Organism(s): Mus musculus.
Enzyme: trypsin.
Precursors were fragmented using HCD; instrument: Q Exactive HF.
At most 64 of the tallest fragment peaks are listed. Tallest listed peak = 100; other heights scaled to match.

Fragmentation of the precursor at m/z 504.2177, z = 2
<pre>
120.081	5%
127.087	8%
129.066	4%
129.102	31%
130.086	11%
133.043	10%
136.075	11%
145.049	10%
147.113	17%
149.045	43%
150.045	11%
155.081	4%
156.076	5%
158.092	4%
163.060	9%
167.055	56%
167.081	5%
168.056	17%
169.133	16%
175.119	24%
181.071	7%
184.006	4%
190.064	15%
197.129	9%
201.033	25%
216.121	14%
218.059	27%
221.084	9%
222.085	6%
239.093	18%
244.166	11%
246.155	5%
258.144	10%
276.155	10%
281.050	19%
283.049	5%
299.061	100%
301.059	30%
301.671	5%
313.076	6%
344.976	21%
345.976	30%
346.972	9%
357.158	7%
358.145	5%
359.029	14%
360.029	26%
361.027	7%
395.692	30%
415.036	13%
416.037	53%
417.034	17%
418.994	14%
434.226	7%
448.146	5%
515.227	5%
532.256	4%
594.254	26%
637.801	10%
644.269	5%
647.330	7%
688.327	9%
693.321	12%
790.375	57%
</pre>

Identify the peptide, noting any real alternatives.
GC(cam)PVC(cam)SAEK
Certainty: confident, 99%
Alternatives: -

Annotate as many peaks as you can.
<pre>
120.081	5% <unassigned>
127.087	8% <unassigned>
129.066	4% <unassigned>
129.102	31% <y1-H2O>
130.086	11% <y1-NH3>
133.043	10% <immonium C(cam)>
136.075	11% <unassigned>
145.049	10% <unassigned>
147.113	17% <y1>
149.045	43% <unassigned>
150.045	11% <unassigned>
155.081	4% <unassigned>
156.076	5% <unassigned>
158.092	4% <unassigned>
163.060	9% <unassigned>
167.055	56% <unassigned>
167.081	5% <unassigned>
168.056	17% <unassigned>
169.133	16% <unassigned>
175.119	24% <unassigned>
181.071	7% <unassigned>
184.006	4% <unassigned>
190.064	15% <a2>
197.129	9% <unassigned>
201.033	25% <unassigned>
216.121	14% <unassigned>
218.059	27% <b2>
221.084	9% <unassigned>
222.085	6% <unassigned>
239.093	18% <unassigned>
244.166	11% <unassigned>
246.155	5% <unassigned>
258.144	10% <y2-H2O>
276.155	10% <y2>
281.050	19% <unassigned>
283.049	5% <unassigned>
299.061	100% <unassigned>
301.059	30% <unassigned>
301.671	5% <unassigned>
313.076	6% <unassigned>
344.976	21% <unassigned>
345.976	30% <unassigned>
346.972	9% <unassigned>
357.158	7% <int. C(cam)PV>
358.145	5% <unassigned>
359.029	14% <unassigned>
360.029	26% <unassigned>
361.027	7% <unassigned>
395.692	30% <y7 2+>
415.036	13% <unassigned>
416.037	53% <unassigned>
417.034	17% <unassigned>
418.994	14% <unassigned>
434.226	7% <y4>
448.146	5% <int. C(cam)SAE>
515.227	5% <int. PVC(cam)SA>
532.256	4% <unassigned>
594.254	26% <y5>
637.801	10% <unassigned>
644.269	5% <int. PVC(cam)SAE>
647.330	7% <unassigned>
688.327	9% <unassigned>
693.321	12% <y6>
790.375	57% <y7>
</pre>

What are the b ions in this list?
b2.

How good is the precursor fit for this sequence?
The m/z should be 504.2179 in theory, so the error is -0.4 ppm.

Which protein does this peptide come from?
Mucin-2 (Fcgbpl1, E9PVG8), residues 2208 to 2216.

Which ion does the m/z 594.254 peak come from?
The ion at m/z 594.254 is y5, corresponding to the last 5 residues (CSAEK), charge 1+.